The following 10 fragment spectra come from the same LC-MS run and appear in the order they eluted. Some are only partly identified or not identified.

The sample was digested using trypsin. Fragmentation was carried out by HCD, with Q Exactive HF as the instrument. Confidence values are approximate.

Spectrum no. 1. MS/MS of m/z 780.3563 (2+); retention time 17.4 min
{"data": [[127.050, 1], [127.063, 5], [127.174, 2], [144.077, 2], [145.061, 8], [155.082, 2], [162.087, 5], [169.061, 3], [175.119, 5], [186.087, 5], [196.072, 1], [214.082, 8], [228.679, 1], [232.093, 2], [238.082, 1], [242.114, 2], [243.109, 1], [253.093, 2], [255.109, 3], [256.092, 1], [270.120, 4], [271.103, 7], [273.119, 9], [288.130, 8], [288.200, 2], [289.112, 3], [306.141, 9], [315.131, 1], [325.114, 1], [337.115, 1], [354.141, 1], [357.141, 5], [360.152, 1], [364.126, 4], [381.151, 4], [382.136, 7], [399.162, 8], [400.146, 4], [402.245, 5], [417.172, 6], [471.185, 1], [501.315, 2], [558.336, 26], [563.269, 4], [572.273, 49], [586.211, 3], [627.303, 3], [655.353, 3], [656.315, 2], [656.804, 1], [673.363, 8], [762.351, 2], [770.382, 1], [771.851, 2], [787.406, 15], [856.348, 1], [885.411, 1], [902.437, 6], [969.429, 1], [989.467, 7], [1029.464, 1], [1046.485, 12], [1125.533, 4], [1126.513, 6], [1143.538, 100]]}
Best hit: GSSGQPGSDNN(deam)GVNIR
Estimated confidence: very high
Competing matches: nothing close
Residues the ladder does not order: G1-S2
Marked peaks:
m/z 127.050: b_2-H2O
m/z 145.061: b_2
m/z 155.082: PG internal
m/z 175.119: y_1
m/z 186.087: GQ internal
m/z 214.082: b_3-H2O
m/z 232.093: b_3
m/z 242.114: PGS internal
m/z 255.109: SGQ-H2O internal
m/z 271.103: b_4-H2O
m/z 273.119: SGQ internal
m/z 288.200: y_2
m/z 289.112: b_4
m/z 357.141: PGSD internal
m/z 360.152: SSGQ internal
m/z 399.162: b_5-H2O
m/z 400.146: b_5-NH3
m/z 402.245: y_3
m/z 417.172: b_5
m/z 471.185: PGSDN internal
m/z 501.315: y_4
m/z 558.336: y_5
m/z 563.269: y_11-H2O²⁺
m/z 572.273: y_11²⁺
m/z 586.211: PGSDNN(deam) internal
m/z 673.363: y_6
m/z 770.382: y_7-NH3
m/z 787.406: y_7
m/z 885.411: y_8-NH3
m/z 902.437: y_8
m/z 989.467: y_9
m/z 1029.464: y_10-NH3
m/z 1046.485: y_10
m/z 1125.533: y_11-H2O
m/z 1126.513: y_11-NH3
m/z 1143.538: y_11

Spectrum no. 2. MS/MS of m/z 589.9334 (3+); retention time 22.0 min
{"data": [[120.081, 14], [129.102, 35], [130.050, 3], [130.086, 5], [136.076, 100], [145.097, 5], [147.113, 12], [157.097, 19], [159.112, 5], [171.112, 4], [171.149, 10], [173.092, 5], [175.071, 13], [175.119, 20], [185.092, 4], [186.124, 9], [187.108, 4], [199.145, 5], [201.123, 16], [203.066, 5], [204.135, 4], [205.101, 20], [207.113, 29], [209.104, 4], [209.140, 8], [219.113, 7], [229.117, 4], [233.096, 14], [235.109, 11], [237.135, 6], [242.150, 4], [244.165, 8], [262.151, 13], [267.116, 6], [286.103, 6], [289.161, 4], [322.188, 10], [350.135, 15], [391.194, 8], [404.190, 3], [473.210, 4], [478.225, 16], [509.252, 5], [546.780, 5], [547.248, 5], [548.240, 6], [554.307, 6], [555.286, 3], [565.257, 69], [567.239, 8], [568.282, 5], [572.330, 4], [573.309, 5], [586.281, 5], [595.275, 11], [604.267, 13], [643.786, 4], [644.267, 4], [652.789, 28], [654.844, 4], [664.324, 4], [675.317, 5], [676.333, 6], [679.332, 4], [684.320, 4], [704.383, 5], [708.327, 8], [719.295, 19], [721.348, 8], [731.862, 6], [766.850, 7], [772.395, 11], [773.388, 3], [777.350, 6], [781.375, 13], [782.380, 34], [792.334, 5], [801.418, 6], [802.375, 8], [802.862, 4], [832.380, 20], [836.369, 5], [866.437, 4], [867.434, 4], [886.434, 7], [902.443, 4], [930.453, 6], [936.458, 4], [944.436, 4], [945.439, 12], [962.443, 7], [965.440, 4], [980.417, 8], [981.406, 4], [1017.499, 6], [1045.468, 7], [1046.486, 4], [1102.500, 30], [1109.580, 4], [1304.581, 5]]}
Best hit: YADIN(deam)GDGKIDAENDR picked at isotope +1
Estimated confidence: high
Competing matches: nothing close
Residues the ladder does not order: G6-D7, G8-K9, N14-D15
Marked peaks:
m/z 136.076: imm(Y)
m/z 175.119: y_1
m/z 207.113: a_2
m/z 235.109: b_2
m/z 267.116: y_4²⁺
m/z 350.135: b_3
m/z 404.190: y_3
m/z 509.252: y_9²⁺
m/z 595.275: y_11²⁺
m/z 604.267: y_5
m/z 643.786: y_12-H2O²⁺
m/z 644.267: y_12-NH3²⁺
m/z 652.789: y_12²⁺
m/z 719.295: y_6
m/z 766.850: y_14²⁺
m/z 802.375: y_15²⁺
m/z 832.380: y_7
m/z 1017.499: y_9
m/z 1304.581: y_12

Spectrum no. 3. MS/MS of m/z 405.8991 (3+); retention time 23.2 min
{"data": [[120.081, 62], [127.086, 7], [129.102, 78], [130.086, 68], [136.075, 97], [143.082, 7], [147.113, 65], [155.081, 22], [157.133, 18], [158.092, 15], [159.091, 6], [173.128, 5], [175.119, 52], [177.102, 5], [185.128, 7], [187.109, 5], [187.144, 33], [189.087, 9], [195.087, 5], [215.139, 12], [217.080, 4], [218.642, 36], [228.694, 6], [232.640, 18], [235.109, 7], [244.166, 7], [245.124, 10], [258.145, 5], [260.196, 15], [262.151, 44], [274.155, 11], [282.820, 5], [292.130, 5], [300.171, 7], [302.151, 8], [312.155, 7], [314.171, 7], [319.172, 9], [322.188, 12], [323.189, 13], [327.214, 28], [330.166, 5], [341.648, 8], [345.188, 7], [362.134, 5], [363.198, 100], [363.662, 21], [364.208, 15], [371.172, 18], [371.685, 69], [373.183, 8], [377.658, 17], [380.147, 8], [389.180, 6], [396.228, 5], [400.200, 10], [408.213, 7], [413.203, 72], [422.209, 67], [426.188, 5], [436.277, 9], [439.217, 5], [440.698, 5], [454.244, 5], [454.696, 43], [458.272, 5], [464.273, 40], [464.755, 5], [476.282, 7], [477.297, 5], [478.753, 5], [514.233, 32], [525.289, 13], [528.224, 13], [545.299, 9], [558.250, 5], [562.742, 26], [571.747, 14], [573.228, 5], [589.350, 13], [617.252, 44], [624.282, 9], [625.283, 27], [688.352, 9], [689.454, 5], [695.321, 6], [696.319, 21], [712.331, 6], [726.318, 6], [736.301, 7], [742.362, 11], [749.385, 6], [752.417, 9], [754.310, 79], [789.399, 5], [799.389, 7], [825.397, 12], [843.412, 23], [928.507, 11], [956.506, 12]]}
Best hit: RLGHYDTLIK
Estimated confidence: very high
Competing matches: nothing close
Protein: Protein S100-A12 (S100A12, P80310)
Residues the ladder does not order: R1-G3
Marked peaks:
m/z 127.086: b_2-NH3²⁺
m/z 129.102: y_1-H2O
m/z 130.086: y_1-NH3
m/z 136.075: imm(Y)
m/z 147.113: y_1
m/z 187.144: y_3²⁺
m/z 232.640: b_4²⁺
m/z 260.196: y_2
m/z 312.155: DTL-H2O internal
m/z 314.171: b_5²⁺
m/z 327.214: b_3
m/z 330.166: DTL internal
m/z 362.134: YDT-H2O internal
m/z 371.685: b_6²⁺
m/z 380.147: YDT internal
m/z 413.203: b_7-H2O²⁺
m/z 422.209: b_7²⁺
m/z 436.277: a_4
m/z 464.273: b_4
m/z 478.753: b_8²⁺
m/z 589.350: y_5
m/z 742.362: b_6
m/z 752.417: y_6
m/z 825.397: b_7-H2O
m/z 843.412: b_7

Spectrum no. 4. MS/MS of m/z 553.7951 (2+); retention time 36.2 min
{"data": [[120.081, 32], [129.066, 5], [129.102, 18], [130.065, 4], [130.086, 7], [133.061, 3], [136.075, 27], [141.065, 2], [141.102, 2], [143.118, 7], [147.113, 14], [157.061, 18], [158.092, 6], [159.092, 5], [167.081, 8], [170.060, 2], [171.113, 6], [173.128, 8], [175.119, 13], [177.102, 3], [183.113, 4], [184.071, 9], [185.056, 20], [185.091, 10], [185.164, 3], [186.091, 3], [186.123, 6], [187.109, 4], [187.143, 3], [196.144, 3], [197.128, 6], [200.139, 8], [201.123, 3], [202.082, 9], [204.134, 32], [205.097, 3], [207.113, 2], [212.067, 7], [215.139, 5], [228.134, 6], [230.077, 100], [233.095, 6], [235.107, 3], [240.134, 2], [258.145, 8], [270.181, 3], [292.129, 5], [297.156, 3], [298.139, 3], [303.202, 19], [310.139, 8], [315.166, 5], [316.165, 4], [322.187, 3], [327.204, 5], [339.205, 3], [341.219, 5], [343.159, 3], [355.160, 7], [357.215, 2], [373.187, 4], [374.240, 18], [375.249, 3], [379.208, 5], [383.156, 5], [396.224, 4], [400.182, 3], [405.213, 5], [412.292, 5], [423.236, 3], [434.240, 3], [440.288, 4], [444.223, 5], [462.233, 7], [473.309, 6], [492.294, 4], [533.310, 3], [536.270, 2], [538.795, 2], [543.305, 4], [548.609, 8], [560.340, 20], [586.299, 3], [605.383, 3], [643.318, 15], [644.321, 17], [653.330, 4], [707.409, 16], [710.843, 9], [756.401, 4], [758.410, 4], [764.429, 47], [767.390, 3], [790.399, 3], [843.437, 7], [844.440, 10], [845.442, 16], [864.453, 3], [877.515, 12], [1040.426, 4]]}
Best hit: NN(deam)LGFSVAVGK
Estimated confidence: low
Competing matches: N(deam)NLGFSVAVGK - low
The peaks do not settle the modification site.
Marked peaks (first sequence):
m/z 120.081: imm(F)
m/z 129.102: y_1-H2O
m/z 130.086: y_1-NH3
m/z 143.118: LG-CO internal
m/z 147.113: y_1
m/z 171.113: LG internal
m/z 177.102: GF-CO internal
m/z 186.123: y_2-H2O
m/z 187.109: y_2-NH3
m/z 202.082: a_2
m/z 204.134: y_2
m/z 205.097: GF internal
m/z 207.113: FS-CO internal
m/z 212.067: b_2-H2O
m/z 228.134: AVG internal
m/z 230.077: b_2
m/z 235.107: FS internal
m/z 240.134: SVA-H2O internal
m/z 258.145: SVA internal
m/z 270.181: VAV internal
m/z 292.129: GFS internal
m/z 303.202: y_3
m/z 315.166: a_3
m/z 327.204: VAVG internal
m/z 343.159: b_3
m/z 357.215: y_4-NH3
m/z 374.240: y_4
m/z 383.156: b_4-NH3
m/z 400.182: b_4
m/z 405.213: LGFS internal
m/z 473.309: y_5
m/z 560.340: y_6
m/z 707.409: y_7
m/z 764.429: y_8
m/z 877.515: y_9

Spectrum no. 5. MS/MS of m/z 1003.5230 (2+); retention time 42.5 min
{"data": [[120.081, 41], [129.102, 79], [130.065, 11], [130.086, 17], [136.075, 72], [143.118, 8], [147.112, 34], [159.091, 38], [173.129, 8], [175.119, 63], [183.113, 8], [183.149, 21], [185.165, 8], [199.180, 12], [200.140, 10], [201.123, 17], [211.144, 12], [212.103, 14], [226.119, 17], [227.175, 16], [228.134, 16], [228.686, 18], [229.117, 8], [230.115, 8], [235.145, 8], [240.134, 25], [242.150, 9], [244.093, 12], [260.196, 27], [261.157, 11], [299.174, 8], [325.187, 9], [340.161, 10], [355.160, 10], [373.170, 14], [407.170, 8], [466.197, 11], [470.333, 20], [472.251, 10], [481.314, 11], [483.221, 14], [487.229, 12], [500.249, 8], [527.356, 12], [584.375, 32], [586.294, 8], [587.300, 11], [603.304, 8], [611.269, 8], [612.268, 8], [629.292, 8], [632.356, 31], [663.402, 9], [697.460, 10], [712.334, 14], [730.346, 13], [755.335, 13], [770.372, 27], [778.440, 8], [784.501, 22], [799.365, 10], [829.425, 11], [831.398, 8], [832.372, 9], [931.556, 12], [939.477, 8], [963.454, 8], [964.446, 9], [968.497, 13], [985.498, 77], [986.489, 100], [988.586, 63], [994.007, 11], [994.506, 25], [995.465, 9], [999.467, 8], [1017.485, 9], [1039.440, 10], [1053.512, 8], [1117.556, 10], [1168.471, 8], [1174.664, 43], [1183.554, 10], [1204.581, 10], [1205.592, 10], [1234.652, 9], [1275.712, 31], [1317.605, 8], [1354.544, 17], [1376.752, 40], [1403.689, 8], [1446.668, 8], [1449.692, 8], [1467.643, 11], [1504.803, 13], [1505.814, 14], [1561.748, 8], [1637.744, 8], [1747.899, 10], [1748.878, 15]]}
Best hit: EKDQQTTWGFSLGGPIIK picked at isotope +1
Estimated confidence: very high
Competing matches: nothing close
Residues the ladder does not order: E1-K2, P15-I16
Marked peaks:
m/z 120.081: imm(F)
m/z 129.102: y_1-H2O
m/z 130.086: y_1-NH3
m/z 147.112: y_1
m/z 159.091: imm(W)
m/z 212.103: GGP internal
m/z 228.134: LGG internal
m/z 240.134: b_2-H2O
m/z 260.196: y_2
m/z 325.187: LGGP internal
m/z 355.160: b_3-H2O
m/z 373.170: b_3
m/z 470.333: y_4
m/z 483.221: b_4-H2O
m/z 500.249: KDQQ internal
m/z 527.356: y_5
m/z 584.375: y_6
m/z 611.269: b_10²⁺
m/z 612.268: b_5-NH3
m/z 629.292: b_5
m/z 697.460: y_7
m/z 712.334: b_6-H2O
m/z 730.346: b_6
m/z 784.501: y_8
m/z 831.398: b_7
m/z 931.556: y_9
m/z 988.586: y_10
m/z 994.007: prec-H2O²⁺
m/z 994.506: prec-NH3²⁺
m/z 999.467: b_8-H2O
m/z 1174.664: y_11
m/z 1275.712: y_12
m/z 1376.752: y_13
m/z 1504.803: y_14
m/z 1505.814: y_14 isotope
m/z 1747.899: y_16

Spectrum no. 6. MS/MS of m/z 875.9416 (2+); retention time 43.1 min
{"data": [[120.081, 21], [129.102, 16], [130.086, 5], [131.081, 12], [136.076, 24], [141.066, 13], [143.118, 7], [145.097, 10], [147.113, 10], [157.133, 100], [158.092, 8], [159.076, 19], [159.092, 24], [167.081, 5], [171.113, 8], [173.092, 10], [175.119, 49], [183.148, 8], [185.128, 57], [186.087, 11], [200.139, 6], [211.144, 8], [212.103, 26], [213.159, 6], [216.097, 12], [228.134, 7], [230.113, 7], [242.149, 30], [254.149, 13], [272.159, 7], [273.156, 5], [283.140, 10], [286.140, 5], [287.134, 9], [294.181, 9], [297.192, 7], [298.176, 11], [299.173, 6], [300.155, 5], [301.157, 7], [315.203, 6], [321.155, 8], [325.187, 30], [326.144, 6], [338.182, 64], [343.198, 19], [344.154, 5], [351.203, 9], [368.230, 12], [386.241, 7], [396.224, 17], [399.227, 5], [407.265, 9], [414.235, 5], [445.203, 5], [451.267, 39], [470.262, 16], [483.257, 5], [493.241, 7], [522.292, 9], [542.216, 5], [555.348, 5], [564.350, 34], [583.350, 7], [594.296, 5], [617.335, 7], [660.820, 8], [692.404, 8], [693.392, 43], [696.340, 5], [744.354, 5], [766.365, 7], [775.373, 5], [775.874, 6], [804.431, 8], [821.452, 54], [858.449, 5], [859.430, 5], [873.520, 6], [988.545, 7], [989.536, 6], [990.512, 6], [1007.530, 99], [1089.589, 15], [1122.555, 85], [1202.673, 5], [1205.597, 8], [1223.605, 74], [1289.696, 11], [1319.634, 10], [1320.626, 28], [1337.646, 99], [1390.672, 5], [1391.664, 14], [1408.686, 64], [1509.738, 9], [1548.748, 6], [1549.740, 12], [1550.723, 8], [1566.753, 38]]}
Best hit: no reliable match

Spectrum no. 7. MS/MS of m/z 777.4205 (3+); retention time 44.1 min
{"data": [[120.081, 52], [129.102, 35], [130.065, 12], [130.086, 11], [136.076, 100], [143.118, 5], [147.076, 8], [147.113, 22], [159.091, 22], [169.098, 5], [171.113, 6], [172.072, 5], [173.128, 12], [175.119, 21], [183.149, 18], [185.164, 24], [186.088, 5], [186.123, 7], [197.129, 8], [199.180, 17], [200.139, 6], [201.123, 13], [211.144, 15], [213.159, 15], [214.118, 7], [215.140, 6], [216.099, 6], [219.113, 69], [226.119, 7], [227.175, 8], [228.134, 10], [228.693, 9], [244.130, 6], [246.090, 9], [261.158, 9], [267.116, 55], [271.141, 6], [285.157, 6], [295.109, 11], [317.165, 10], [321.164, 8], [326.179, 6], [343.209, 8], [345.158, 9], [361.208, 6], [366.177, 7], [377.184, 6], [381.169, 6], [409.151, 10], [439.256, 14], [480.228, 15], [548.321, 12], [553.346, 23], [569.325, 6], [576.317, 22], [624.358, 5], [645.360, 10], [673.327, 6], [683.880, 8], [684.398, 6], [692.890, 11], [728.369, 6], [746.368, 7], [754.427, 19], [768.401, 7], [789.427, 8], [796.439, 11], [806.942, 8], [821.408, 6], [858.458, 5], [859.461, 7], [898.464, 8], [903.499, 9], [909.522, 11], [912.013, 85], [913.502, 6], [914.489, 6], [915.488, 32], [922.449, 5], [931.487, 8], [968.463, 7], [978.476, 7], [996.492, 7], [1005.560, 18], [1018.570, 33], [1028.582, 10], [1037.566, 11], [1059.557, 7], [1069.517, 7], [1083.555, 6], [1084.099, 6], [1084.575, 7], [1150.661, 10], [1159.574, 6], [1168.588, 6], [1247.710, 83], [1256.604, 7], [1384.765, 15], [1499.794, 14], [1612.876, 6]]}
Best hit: YMGGVPILDHPLQLNEPLPAR
Estimated confidence: high
Competing matches: nothing close
Residues the ladder does not order: P6-I7, N15-E16, P17-L18, P19-A20
Marked peaks:
m/z 136.076: imm(Y)
m/z 175.119: y_1
m/z 214.118: GGV internal
m/z 246.090: MGG internal
m/z 267.116: a_2
m/z 295.109: b_2
m/z 326.179: y_3-NH3
m/z 343.209: y_3
m/z 345.158: MGGV internal
m/z 366.177: LDH internal
m/z 409.151: b_4
m/z 439.256: PILD internal
m/z 553.346: y_5
m/z 576.317: PILDH internal
m/z 624.358: y_11²⁺
m/z 683.880: y_12-H2O²⁺
m/z 692.890: y_12²⁺
m/z 796.439: y_7
m/z 806.942: y_14²⁺
m/z 903.499: y_16-NH3²⁺
m/z 909.522: y_8
m/z 912.013: y_16²⁺
m/z 1018.570: y_19²⁺
m/z 1037.566: y_9
m/z 1084.099: y_20²⁺
m/z 1150.661: y_10
m/z 1247.710: y_11
m/z 1384.765: y_12
m/z 1499.794: y_13
m/z 1612.876: y_14

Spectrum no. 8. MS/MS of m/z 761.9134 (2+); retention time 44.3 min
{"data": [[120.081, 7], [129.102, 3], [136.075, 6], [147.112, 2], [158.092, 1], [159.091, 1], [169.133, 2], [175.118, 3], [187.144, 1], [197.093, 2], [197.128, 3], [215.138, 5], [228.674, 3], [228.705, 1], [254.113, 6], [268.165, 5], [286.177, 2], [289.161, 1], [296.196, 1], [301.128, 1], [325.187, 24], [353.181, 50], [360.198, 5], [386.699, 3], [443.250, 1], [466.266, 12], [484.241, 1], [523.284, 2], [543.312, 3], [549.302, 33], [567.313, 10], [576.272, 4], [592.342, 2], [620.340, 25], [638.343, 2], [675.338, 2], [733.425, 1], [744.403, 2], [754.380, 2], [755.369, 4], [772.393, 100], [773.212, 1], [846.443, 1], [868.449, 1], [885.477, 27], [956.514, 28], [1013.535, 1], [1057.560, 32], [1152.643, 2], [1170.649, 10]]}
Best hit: VN(-nh3)GVLTALPVSEAGGR
Estimated confidence: moderate
Competing matches: nothing close
Marked peaks:
m/z 158.092: y_1-NH3
m/z 169.133: PV-CO internal
m/z 175.118: y_1
m/z 187.144: LT-CO internal
m/z 197.093: b_2
m/z 197.128: PV internal
m/z 215.138: LT internal
m/z 254.113: b_3
m/z 268.165: LTA-H2O internal
m/z 286.177: LTA internal
m/z 289.161: y_3
m/z 325.187: a_4
m/z 353.181: b_4
m/z 360.198: y_4
m/z 386.699: y_8²⁺
m/z 466.266: b_5
m/z 484.241: PVSEA internal
m/z 549.302: b_6-H2O
m/z 567.313: b_6
m/z 576.272: y_6
m/z 620.340: b_7-H2O
m/z 638.343: b_7
m/z 675.338: y_7
m/z 733.425: b_8-H2O
m/z 754.380: y_8-H2O
m/z 755.369: y_8-NH3
m/z 772.393: y_8
m/z 868.449: y_9-NH3
m/z 885.477: y_9
m/z 956.514: y_10
m/z 1057.560: y_11
m/z 1152.643: y_12-H2O
m/z 1170.649: y_12

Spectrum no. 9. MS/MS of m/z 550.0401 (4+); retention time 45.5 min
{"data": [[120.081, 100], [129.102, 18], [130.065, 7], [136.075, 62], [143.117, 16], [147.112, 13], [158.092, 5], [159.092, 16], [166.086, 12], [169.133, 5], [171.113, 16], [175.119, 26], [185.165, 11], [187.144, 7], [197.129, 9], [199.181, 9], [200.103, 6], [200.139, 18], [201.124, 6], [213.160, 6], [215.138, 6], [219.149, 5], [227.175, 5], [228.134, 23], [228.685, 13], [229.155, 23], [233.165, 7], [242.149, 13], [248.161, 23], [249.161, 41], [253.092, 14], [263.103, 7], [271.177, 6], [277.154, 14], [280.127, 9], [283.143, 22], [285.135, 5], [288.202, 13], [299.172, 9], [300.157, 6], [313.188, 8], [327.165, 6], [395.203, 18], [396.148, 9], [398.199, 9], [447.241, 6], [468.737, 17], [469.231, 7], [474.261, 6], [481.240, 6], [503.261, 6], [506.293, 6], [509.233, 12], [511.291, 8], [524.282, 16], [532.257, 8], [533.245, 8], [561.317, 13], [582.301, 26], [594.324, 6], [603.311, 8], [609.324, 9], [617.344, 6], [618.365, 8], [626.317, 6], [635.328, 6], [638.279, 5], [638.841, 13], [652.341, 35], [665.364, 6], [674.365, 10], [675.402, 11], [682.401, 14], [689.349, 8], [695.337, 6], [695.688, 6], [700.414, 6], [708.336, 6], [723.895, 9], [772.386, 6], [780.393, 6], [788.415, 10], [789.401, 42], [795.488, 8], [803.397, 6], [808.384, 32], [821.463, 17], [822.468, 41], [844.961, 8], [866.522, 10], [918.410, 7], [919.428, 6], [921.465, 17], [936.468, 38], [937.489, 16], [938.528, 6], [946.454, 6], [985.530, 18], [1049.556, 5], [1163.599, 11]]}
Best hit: no confident match

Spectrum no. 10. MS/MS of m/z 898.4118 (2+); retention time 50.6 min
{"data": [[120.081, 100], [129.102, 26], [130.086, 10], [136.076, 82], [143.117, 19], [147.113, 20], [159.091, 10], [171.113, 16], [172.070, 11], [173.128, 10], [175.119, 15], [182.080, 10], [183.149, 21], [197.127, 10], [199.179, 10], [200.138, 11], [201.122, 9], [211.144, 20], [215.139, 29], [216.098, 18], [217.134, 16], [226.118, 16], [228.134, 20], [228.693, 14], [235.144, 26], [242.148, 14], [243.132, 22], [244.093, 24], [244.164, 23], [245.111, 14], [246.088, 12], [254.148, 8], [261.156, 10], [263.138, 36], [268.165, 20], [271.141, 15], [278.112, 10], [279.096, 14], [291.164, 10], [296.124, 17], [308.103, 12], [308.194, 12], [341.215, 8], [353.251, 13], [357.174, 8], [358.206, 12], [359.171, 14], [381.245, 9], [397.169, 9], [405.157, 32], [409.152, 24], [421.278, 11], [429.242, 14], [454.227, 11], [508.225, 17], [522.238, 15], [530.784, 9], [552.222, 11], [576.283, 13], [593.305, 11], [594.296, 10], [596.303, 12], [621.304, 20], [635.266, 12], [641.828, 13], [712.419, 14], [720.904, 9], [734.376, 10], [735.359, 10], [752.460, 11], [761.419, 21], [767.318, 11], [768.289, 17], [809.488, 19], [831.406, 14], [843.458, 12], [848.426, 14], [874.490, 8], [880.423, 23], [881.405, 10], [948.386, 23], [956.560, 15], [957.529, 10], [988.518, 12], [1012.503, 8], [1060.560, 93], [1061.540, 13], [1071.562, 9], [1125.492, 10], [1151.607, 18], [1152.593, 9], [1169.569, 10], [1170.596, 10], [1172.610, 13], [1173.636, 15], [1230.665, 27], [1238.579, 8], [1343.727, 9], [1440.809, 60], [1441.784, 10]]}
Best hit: VYMNILNPFC(cam)FTNY
Estimated confidence: high
Competing matches: nothing close
Residues the ladder does not order: V1-Y2, M3-N4, P8-F11
Marked peaks:
m/z 120.081: imm(F)
m/z 136.076: imm(Y)
m/z 182.080: y_1
m/z 235.144: a_2
m/z 263.138: b_2
m/z 278.112: y_2-H2O
m/z 279.096: y_2-NH3
m/z 296.124: y_2
m/z 341.215: NIL internal
m/z 359.171: MNI internal
m/z 397.169: y_3
m/z 405.157: PFC(cam) internal
m/z 409.152: YMN internal
m/z 508.225: b_4
m/z 522.238: YMNI internal
m/z 552.222: PFC(cam)F internal
m/z 593.305: a_5
m/z 621.304: b_5
m/z 734.376: b_6
m/z 767.318: PFC(cam)FTN internal
m/z 831.406: b_7-NH3
m/z 848.426: b_7
m/z 948.386: y_7